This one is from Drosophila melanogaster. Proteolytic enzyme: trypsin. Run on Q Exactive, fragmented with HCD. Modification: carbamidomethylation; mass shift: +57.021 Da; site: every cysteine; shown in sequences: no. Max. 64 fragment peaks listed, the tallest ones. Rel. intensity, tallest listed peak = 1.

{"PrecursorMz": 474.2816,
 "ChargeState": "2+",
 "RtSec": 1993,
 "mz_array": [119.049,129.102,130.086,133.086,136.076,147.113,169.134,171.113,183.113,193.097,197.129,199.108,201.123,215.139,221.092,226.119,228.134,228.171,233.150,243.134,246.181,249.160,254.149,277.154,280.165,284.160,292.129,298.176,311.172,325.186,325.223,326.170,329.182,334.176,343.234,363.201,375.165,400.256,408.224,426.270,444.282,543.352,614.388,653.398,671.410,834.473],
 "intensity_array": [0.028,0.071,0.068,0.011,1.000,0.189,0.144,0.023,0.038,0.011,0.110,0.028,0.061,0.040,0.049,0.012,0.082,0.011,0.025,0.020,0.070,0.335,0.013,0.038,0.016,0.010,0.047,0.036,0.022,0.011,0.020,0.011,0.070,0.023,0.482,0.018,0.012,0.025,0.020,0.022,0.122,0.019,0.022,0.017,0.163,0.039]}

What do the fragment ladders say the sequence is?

Converting the precursor at m/z 474.2816 (2+) to neutral mass gives 946.549 Da.

y series from the C-terminal end, starting value H2O + H+ (19.018):
y1 147.113: +128.095 = K
y2 246.181: +99.068 = V
y3 343.234: +97.053 = P
y4 444.282: +101.048 = T
y5 543.352: +99.070 = V
y6 614.388: +71.036 = A
y7 671.410: +57.022 = G
y8 834.473: +163.063 = Y
MH+ - last y ion: 113.08 = L/I

For the b series, read from the N-terminus and start from a proton (1.007):
b2 277.154: +276.147 = a gap consistent with L/I + Y
b3 334.176: +57.022 = G

This spectrum was matched to LYGAVTPVK, which has a computed mass of 946.549 Da. The steps do not tell L from I, so the letters chosen there are not shown by the ladders.

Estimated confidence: very strong
Explained peaks:
y1	147.11
y2	246.18
y3	343.23
y4	444.28
y5	543.35
y6	614.39
y7	671.41
y8	834.47
b2	277.15
b3	334.18
y1-H2O	129.10
y1-NH3	130.09
y2-H2O	228.17
y3-H2O	325.22
y4-H2O	426.27
y7-H2O	653.40
a2	249.16
internal PV-CO	169.13
internal AV	171.11
internal VT-H2O	183.11
internal YG-CO	193.10
internal PV	197.13
internal TP	199.11
internal VT	201.12
internal YG	221.09
internal GAV	228.13
internal VTP-H2O	280.17
internal YGA	292.13
internal VTP	298.18
internal GAVT	329.18
immonium Y	136.08